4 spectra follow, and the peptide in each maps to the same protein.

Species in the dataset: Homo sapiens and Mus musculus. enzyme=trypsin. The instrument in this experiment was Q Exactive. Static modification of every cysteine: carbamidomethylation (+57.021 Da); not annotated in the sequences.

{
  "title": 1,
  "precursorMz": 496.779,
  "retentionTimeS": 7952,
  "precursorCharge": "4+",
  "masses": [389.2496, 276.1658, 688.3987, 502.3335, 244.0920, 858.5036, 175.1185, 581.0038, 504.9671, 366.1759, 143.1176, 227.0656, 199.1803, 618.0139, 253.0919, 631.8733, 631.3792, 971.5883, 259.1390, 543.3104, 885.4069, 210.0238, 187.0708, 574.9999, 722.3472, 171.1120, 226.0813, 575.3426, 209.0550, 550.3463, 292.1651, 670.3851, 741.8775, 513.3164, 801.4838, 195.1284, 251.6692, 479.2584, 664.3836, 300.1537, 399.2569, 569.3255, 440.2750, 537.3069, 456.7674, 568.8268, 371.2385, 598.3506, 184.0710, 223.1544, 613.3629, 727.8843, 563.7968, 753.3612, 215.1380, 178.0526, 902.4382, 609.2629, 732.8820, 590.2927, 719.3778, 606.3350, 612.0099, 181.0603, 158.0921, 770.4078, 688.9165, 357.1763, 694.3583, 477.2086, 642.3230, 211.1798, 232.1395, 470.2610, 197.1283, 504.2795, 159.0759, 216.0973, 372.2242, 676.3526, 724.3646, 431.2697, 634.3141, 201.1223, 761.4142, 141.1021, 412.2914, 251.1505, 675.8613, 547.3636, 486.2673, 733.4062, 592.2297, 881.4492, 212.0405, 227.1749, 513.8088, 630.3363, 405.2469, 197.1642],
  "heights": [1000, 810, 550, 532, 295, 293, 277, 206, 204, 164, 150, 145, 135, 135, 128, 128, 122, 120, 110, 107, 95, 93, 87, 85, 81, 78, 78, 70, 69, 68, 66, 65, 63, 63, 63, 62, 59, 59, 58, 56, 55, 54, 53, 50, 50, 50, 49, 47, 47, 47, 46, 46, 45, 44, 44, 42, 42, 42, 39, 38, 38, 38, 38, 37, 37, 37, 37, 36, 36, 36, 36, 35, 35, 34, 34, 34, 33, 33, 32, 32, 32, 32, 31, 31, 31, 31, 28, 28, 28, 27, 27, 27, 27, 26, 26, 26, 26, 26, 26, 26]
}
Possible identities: {"DQLDHIYKIGIGELITR": "99%"}
Marked peaks: 143.1176 [int IG-28], 158.0921 [y1-17], 159.0759 [int GE-28], 171.1120 [int IG], 175.1185 [y1], 187.0708 [int GE], 195.1284 [y3^2+], 197.1283 [int IT-18], 199.1803 [int LI-28], 215.1380 [int IT], 216.0973 [a2], 223.1544 [int HI-28], 226.0813 [b2-18], 227.0656 [b2-17], 227.1749 [int LI], 244.0920 [b2], 251.1505 [int HI], 251.6692 [y4^2+], 253.0919 [int DH], 259.1390 [y2-17], 276.1658 [y2], 292.1651 [int YK], 300.1537 [int IGE], 357.1763 [b3], 366.1759 [int LDH], 371.2385 [y3-18], 372.2242 [y3-17], 389.2496 [y3], 405.2469 [int IYK], 412.2914 [int KIGI], 479.2584 [int LDHI], 502.3335 [y4], 504.9671 [y13^3+], 543.3104 [y14^3+], 550.3463 [y10^2+], 563.7968 [b9^2+], 581.0038 [y15^3+], 592.2297 [b5-17], 609.2629 [b5], 613.3629 [y5-18], 631.3792 [y5], 631.8733 [y11^2+], 670.3851 [y6-18], 688.3987 [y6], 722.3472 [b6], 732.8820 [b13-18^2+], 741.8775 [b13^2+], 801.4838 [y7], 858.5036 [y8], 885.4069 [b7], 971.5883 [y9]

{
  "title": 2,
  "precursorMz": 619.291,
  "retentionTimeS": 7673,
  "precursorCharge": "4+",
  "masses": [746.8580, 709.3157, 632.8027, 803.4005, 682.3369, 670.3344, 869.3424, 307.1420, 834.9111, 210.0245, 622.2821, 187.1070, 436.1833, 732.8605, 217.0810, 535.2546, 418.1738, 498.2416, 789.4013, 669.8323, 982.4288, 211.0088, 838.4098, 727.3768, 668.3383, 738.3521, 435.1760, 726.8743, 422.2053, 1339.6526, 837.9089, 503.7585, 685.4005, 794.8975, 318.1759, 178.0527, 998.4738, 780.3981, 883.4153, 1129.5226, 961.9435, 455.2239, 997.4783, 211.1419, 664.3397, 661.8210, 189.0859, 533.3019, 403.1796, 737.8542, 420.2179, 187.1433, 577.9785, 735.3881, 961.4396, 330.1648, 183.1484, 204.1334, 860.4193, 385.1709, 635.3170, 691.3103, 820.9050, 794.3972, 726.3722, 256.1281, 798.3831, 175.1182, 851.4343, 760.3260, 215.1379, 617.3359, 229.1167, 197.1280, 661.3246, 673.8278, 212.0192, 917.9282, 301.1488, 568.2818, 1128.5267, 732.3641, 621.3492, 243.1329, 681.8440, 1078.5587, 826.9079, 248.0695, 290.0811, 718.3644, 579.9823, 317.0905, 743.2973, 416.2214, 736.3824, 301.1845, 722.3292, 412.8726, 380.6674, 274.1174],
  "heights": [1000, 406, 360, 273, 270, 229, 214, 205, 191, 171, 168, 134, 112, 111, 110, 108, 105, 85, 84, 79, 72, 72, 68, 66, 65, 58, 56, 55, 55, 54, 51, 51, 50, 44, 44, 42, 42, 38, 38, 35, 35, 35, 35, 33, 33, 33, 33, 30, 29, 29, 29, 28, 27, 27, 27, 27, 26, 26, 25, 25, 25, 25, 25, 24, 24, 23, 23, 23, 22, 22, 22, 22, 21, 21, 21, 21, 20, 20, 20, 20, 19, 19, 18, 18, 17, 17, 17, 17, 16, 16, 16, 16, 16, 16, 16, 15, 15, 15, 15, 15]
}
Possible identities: {"HRVLNDRDEEVELCSSVECK": "99%"}
Marked peaks: 215.1379 [int EL-28], 229.1167 [int EV], 243.1329 [int EL], 248.0695 [int CS], 290.0811 [int EC], 307.1420 [y2], 418.1738 [y3-18], 422.2053 [b10^3+], 435.1760 [y7^2+], 436.1833 [y3], 455.2239 [b11^3+], 498.2416 [b12^3+], 503.7585 [b8^2+], 535.2546 [y4], 568.2818 [b9^2+], 622.2821 [y5], 632.8027 [b10^2+], 673.8278 [b11-17^2+], 682.3369 [b11^2+], 691.3103 [y6-18], 709.3157 [y6], 718.3644 [b6-17], 735.3881 [b6], 737.8542 [b12-18^2+], 746.8580 [b12^2+], 794.3972 [b13-18^2+], 794.8975 [b13-18^2+ M+1], 803.4005 [b13^2+], 869.3424 [y7], 883.4153 [b14^2+], 917.9282 [b15-18^2+], 961.4396 [b16-18^2+], 961.9435 [b16-18^2+ M+1], 982.4288 [y8]
Further peaks fit a co-eluting peptide: SVSELPIMHQDWLNGK (3+, m/z 618.65): 187.1070 [b2], 204.1334 [y2], 318.1759 [y3], 403.1796 [b4], 617.3359 [y5], 732.3641 [y6], 860.4193 [y7], 997.4783 [y8], 1128.5267 [y9]

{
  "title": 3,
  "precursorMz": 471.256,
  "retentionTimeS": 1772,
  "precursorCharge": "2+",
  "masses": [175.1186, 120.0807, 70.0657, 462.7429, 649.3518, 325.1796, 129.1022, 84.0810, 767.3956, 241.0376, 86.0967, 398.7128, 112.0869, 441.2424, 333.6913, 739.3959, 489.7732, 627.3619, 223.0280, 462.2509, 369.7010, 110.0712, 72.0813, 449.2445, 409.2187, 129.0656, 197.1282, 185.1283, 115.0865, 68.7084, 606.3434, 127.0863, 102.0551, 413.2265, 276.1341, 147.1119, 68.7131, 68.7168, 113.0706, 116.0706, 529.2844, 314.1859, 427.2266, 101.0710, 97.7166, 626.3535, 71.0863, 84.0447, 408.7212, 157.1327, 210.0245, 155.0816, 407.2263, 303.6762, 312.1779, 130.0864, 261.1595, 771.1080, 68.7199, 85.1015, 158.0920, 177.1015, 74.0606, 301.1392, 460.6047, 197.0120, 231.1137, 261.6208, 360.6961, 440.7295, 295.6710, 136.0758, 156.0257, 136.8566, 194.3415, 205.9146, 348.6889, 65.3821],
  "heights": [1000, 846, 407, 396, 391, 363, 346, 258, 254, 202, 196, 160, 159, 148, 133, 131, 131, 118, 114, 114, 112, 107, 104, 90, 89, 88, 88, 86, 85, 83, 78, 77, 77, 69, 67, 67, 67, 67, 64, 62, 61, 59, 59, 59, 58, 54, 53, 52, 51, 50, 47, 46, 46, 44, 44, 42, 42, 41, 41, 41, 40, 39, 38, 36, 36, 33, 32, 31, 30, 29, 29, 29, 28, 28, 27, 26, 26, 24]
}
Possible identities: {"AGFPRTHR": "90%"}
Marked peaks: 70.0657 [Imm-P], 74.0606 [Imm-T], 101.0710 [a2], 110.0712 [Imm-H], 112.0869 [Imm-R-17], 120.0807 [Imm-F], 129.0656 [b2], 158.0920 [y1-17], 175.1186 [y1], 276.1341 [b3], 312.1779 [y2], 325.1796 [y5-17^2+], 333.6913 [y5^2+], 398.7128 [y6-17^2+], 407.2263 [y6^2+], 413.2265 [y3], 427.2266 [y7-17^2+], 462.2509 [precursor-18^2+], 462.7429 [precursor-17^2+], 529.2844 [b5], 649.3518 [y5-17], 739.3959 [a7], 767.3956 [b7]

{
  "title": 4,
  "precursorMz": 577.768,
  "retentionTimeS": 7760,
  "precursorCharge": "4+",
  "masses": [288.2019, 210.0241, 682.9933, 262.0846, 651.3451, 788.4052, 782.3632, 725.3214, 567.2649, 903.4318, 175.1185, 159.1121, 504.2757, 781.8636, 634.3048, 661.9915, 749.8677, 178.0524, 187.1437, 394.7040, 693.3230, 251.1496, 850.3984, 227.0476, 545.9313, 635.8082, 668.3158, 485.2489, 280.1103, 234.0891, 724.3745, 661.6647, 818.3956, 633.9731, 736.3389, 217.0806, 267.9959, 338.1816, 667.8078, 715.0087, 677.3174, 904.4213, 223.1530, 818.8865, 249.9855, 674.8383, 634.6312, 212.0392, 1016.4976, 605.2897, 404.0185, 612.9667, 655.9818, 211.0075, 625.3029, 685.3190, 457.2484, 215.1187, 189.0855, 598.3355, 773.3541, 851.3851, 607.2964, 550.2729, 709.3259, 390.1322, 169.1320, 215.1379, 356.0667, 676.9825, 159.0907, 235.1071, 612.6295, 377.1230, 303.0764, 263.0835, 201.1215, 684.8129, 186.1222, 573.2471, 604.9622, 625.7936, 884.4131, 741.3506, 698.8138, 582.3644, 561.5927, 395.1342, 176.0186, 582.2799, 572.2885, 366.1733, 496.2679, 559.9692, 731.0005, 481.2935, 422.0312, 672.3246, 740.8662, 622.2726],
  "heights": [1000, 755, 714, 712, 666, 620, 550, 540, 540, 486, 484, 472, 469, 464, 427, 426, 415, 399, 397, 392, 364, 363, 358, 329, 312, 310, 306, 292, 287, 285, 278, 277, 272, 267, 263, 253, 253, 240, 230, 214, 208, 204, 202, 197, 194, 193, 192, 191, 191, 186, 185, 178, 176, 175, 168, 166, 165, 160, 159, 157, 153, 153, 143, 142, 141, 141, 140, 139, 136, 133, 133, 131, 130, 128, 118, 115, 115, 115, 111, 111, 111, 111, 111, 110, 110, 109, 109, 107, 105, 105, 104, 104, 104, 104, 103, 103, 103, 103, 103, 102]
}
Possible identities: {"TCFSLHLDGNM(+15.99)LDHFSELR": "99%"}
Marked peaks: 175.1185 [y1], 234.0891 [a2], 262.0846 [b2], 288.2019 [y2], 338.1816 [int SLH], 366.1733 [int HLD], 394.7040 [y6^2+], 395.1342 [int CFS], 485.2489 [int FSLH], 504.2757 [y4], 567.2649 [y14^3+], 573.2471 [b10^2+], 582.2799 [y9^2+], 604.9622 [y15^3+], 633.9731 [y16^3+], 634.3048 [y16^3+ M+1], 635.8082 [y11-64^2+], 651.3451 [y5], 667.8078 [y11^2+], 668.3158 [y11^2+ M+1], 682.9933 [y17^3+], 693.3230 [y12-64^2+], 725.3214 [y12^2+], 736.3389 [y18^3+], 749.8677 [y13-64^2+], 773.3541 [y13-17^2+], 781.8636 [y13^2+], 782.3632 [y13^2+ M+1], 788.4052 [y6], 818.3956 [y14-64^2+], 850.3984 [y14^2+], 903.4318 [y7], 1016.4976 [y8]

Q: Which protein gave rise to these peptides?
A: Clustered mitochondria protein homolog (Cluh, Q5SW19, Mus musculus).

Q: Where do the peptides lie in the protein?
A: TCFSLHLDGNMLDHFSELR (87-105), HRVLNDRDEEVELCSSVECK (533-552), AGFPRTHR (591-598), DQLDHIYKIGIGELITR (805-821).

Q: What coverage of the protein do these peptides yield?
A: The coverage comes to 64 of 1315 residues, or 5%.